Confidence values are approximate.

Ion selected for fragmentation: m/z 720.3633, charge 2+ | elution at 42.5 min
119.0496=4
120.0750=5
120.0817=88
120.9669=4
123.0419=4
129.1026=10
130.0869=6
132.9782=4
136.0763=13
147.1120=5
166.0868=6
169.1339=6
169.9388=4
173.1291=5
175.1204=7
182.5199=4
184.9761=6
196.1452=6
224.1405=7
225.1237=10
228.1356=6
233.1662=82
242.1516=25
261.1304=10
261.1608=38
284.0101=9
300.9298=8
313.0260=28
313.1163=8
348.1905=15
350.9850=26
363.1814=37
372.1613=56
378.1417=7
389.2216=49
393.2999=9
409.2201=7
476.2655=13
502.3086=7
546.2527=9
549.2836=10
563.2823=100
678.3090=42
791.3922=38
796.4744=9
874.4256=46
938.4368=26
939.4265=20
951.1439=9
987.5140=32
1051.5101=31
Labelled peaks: y1 +K (147.1120); y3 +NS (348.1905); y5 +SQ (563.2823); y6 +D (678.3090); y7 +I (791.3922); y8 +M[Oxidation] (938.4368); y9 +L (1051.5101); b2 +FL (261.1608); b3 +Q (389.2216); b4 +L (502.3086); y1-H2O (129.1026); y1-NH3 (130.0869); y5-NH3 (546.2527); y9-CH4SO (987.5140); a2 (233.1662); int. LQ (242.1516); int. LM[Oxidation] (261.1304); F immonium (120.0817)
Possible peptides:
1) FLQLM[Oxidation]IDSQNSK (0.90)
Molecular formula: C62H102N16O21S; Share of listed intensity explained: 61%; Cleavages seen: 8 of 11; Observed mass: 1438.712 Da; Residues whose order the peaks leave open: F1-L2, S8-Q9, N10-S11

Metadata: Sample origin: Homo sapiens. Acquired with HCD fragmentation.